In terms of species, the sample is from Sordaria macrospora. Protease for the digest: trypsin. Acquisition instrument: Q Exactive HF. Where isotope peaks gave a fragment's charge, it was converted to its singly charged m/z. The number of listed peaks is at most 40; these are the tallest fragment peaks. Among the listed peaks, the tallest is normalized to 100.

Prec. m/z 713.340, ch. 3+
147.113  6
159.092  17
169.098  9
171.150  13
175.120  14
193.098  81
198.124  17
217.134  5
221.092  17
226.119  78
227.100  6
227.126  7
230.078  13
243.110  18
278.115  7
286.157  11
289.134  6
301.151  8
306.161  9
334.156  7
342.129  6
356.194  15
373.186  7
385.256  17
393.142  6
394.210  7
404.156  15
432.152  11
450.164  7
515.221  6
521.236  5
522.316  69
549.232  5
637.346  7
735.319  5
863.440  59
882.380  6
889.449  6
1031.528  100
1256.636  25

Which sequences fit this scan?
GYGGDVWFPQPAPEDHPLR, probability 0.99

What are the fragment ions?
y9 at 1031.528, a2 at 193.098, int(PQ) at 226.119, y4 at 522.316, y7 at 863.440, y11 at 1256.636, int(PQ-28) at 198.124, imm(W) at 159.092, y3 at 385.256, b2 at 221.092, y1 at 175.120, int(GGD) at 230.078, b5-18 at 432.152, int(VW) at 286.157, int(WF-28) at 306.161, int(PA) at 169.098, int(PQPA) at 394.210, b5 at 450.164, int(FPQ) at 373.186, b3 at 278.115, int(WF) at 334.156, y5 at 637.346, b8 at 882.380, int(YGGD) at 393.142, int(PED) at 342.129, b7 at 735.319, a6 at 521.236, b6 at 549.232

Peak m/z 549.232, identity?
At m/z 549.232: b6, corresponding to the first 6 residues (GYGGDV), charge 1+.

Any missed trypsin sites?
It has none.